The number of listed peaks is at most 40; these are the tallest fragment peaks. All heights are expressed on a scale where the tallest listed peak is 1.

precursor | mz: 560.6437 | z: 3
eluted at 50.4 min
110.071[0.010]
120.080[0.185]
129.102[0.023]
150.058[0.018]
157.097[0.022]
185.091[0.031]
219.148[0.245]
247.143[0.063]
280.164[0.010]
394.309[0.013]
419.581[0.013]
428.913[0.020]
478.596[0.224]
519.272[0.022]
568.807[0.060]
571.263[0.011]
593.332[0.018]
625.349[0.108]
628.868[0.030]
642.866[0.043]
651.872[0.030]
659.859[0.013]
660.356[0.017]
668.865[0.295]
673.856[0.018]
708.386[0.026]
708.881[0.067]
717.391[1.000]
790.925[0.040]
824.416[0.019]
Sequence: VFPSIVGRPRHQGVM
ID confidence: 0.99
Alternative assignments: n/a
Modified residues: none | Formula: C75H122N24O18S | Explained intensity: 93% | Bond coverage: 9 of 14 | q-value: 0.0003 | Residues the ladder does not order: G7-R8, P9-R10, H11-V14
Fragment annotation: 110.071 -> imm(H), 120.080 -> imm(F), 129.102 -> internal VG-CO, 150.058 -> y1, 157.097 -> internal VG, 185.091 -> internal PS, 219.148 -> a2, 247.143 -> b2, 478.596 -> y13+++, 519.272 -> y9++, 568.807 -> y10++, 571.263 -> y5, 625.349 -> y11++, 659.859 -> y12-H2O++, 660.356 -> y12-NH3++, 668.865 -> y12++, 708.386 -> y13-H2O++, 708.881 -> y13-NH3++, 717.391 -> y13++, 790.925 -> y14++, 824.416 -> y7

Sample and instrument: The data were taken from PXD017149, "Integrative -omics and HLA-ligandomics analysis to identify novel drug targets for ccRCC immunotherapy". Source species: Homo sapiens. Conditions of this sample: material: tumor tissue; clinical group: clear cell renal cell carcinoma; extract: HLA class II peptides (Tü39 and L243 immunoprecipitation). The peptides went into the measurement without being digested by a protease. Precursors were fragmented using HCD; instrument: LTQ Orbitrap.